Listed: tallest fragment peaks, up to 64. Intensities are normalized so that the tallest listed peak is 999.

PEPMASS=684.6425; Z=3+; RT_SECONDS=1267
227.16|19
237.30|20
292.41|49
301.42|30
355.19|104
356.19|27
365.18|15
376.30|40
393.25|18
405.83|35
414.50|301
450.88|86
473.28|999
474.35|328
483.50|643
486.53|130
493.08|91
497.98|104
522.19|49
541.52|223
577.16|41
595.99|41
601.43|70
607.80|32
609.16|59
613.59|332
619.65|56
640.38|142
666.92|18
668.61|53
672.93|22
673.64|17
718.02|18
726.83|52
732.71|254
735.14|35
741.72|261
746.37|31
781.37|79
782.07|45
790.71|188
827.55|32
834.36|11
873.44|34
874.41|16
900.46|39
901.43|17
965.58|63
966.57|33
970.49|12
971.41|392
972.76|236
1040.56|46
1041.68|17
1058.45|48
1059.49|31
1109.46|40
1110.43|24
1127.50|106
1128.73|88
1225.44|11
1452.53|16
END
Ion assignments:
376.30: y1 +K[+229.1629]
473.28: y2 +P
237.30: y2²⁺
601.43: y3 +Q
301.42: y3²⁺
827.55: y5 +PE
414.50: y5²⁺
497.98: y6²⁺ +S[+79.9663]
541.52: y7²⁺ +S
577.16: y8²⁺ +A
393.25: b1 +[+229.1629]-Y
746.37: b4 +ADS[+79.9663]
900.46: b6 +PG
450.88: b6²⁺
971.41: b7 +A
486.53: b7²⁺
1058.45: b8 +S
1225.44: b9 +S[+79.9663]
613.59: b9²⁺
790.71: b12²⁺ +PEQ
873.44: b7-H3PO4
1040.56: b8-H2O
1127.50: b9-H3PO4
741.72: b12-H3PO4²⁺
474.35: y2 M+1
874.41: b7-H3PO4 M+1
901.43: b6 M+1
1041.68: b8-H2O M+1
1059.49: b8 M+1
Potential peptides: {"[+229.1629]-YADS[+79.9663]PGASS[+79.9663]PEQPK[+229.1629]": 0.95}
Formula: C77[13C]8H134N18[15N]2O34P2
Precursor error: +0.1 ppm
Cleavages seen: 9 of 13
Organism: Homo sapiens
Order taken from the database: A2-S4, P5-G6, P10-E11

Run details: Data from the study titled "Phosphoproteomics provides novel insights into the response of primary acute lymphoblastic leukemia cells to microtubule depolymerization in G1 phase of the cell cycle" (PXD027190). Source species: Homo sapiens. Sample conditions: strain: ALL-5 primary acute lymphoblastic leukemia cells; material: cells (G1 phase, elutriated); health: acute lymphoblastic leukemia; medium: Iscove's Modified Dulbecco's Medium with supplements; extract: phosphopeptide enriched (TiO2 and Fe-NTA). Protease for the digest: trypsin. Data were collected on Orbitrap Fusion Lumos. Low-resolution MS/MS; allow 0.5 m/z on fragment masses.